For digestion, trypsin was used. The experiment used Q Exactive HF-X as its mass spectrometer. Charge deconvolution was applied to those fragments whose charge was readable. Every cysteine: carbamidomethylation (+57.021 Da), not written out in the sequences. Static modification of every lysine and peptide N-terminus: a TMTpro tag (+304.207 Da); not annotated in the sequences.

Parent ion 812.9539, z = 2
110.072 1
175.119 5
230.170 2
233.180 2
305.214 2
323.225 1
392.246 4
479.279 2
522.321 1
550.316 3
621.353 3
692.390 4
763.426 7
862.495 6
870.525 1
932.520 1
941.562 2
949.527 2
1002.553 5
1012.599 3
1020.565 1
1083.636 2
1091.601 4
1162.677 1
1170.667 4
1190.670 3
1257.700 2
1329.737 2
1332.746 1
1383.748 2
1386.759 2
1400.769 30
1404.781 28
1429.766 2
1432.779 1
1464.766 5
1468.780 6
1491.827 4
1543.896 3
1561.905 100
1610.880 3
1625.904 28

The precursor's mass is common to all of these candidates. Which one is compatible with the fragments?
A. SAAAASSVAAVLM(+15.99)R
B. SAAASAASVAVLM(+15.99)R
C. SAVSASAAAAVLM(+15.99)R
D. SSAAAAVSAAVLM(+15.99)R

Select D (SSAAAAVSAAVLM(+15.99)R).

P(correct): 0.99
Annotation:
175.119  y1
305.214  cleaved tag
392.246  b1
479.279  b2
522.321  a3
550.316  b3
621.353  b4
692.390  b5
763.426  b6
862.495  b7
949.527  b8
1002.553  b9-H2O
1020.565  b9
1091.601  b10
1162.677  a11
1190.670  b11
1432.779  b13-H2O